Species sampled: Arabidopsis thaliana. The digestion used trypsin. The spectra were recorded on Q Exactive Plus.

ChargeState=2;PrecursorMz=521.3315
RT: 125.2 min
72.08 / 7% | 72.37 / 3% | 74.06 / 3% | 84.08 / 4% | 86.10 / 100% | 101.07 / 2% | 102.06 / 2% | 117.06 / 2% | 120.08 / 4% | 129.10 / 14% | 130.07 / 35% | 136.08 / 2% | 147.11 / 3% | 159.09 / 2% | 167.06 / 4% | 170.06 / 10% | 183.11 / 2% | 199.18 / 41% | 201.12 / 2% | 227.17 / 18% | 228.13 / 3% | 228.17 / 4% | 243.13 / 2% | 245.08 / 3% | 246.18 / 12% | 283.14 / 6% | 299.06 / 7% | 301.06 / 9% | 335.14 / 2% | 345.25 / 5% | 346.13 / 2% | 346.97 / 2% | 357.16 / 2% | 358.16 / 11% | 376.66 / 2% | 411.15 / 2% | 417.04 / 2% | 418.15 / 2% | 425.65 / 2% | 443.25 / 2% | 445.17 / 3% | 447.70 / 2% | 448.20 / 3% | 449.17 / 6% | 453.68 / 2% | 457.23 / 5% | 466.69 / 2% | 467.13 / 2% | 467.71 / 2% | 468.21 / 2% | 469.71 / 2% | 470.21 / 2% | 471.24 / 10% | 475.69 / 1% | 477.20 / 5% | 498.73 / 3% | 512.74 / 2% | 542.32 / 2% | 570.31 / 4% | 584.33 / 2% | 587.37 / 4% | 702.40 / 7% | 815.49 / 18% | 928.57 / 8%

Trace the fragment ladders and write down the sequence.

The precursor appears at m/z 521.3315 with charge 2+; its neutral mass is 1040.648 Da.

y series (read from the C-terminus; start 19.018, water plus a proton):
y2 246.18: +227.16 = a gap that could be K + V
y3 345.25: +99.07 = V
y5 587.37: +242.12 = a gap that could be E + L/I, or K + N, or N + Q
y6 702.40: +115.03 = D
y7 815.49: +113.09 = L/I
y8 928.57: +113.08 = L/I
The whole peptide (MH+) lies 113.09 above the last y ion, matching L/I

b series, read from the N-terminus, starting from a proton (1.007):
b2 227.17: +226.16 = tentatively L/I + L/I
b 584.33: +357.16 = an unread stretch

b 584.33 plus y 587.37 differs from the neutral mass plus two protons by 129.04 = E
b 584.33 plus y 345.25 differs from the neutral mass plus two protons by 113.08 = L/I

Result: LLLDELV{227.16}, incomplete where a mass is shown. Each L may be isoleucine.

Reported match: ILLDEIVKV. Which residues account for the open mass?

227.16 Da is KV, whose residues add up to 227.163.
The peptide's calculated mass is 1040.648 Da.

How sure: 99%
Explained peaks: 72.08 [imm(V)], 84.08 [imm(K-NH3)], 86.10 [imm(L/I)], 102.06 [imm(E)], 199.18 [a2], 227.17 [b2], 228.17 [y2-H2O], 243.13 [int EI], 245.08 [int DE], 246.18 [y2], 345.25 [y3], 358.16 [int LDE], 457.23 [int DEIV], 471.24 [int LLDE], 584.33 [b5], 587.37 [y5], 702.40 [y6], 815.49 [y7], 928.57 [y8]